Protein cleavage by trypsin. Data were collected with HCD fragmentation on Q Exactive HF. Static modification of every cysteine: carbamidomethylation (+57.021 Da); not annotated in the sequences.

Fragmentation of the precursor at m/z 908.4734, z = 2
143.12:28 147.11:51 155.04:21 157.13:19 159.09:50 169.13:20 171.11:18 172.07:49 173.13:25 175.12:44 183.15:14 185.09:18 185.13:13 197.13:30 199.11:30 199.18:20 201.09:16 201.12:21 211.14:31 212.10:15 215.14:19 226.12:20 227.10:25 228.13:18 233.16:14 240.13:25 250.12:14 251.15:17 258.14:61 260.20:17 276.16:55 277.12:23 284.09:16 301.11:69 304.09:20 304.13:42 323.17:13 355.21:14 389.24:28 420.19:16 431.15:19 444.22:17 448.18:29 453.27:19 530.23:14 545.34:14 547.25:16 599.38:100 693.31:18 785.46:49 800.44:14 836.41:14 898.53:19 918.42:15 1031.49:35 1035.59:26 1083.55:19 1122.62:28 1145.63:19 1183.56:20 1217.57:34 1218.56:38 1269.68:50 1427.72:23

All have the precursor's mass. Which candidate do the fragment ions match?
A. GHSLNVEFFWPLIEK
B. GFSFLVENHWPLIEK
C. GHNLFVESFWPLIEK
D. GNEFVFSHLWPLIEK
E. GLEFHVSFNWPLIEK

Candidate D. Counting the matched b and y ions gives 8 for A, 8 for B, 8 for C, 17 for D and 9 for E.

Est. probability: 99%
Ion assignments:
y1: 147.11
b2-NH3: 155.04
immonium W: 159.09
b2: 172.07
internal PL-CO: 183.15
internal PL: 211.14
internal HL: 251.15
y2-H2O: 258.14
y2: 276.16
internal EF: 277.12
b3-NH3: 284.09
b3: 301.11
y3: 389.24
a4: 420.19
b4-NH3: 431.15
b4: 448.18
internal PLIE: 453.27
b5-NH3: 530.23
b5: 547.25
y5: 599.38
y6: 785.46
y7: 898.53
b8: 918.42
b9: 1031.49
y8: 1035.59
y9: 1122.62
b10: 1217.57
y10: 1269.68
b12: 1427.72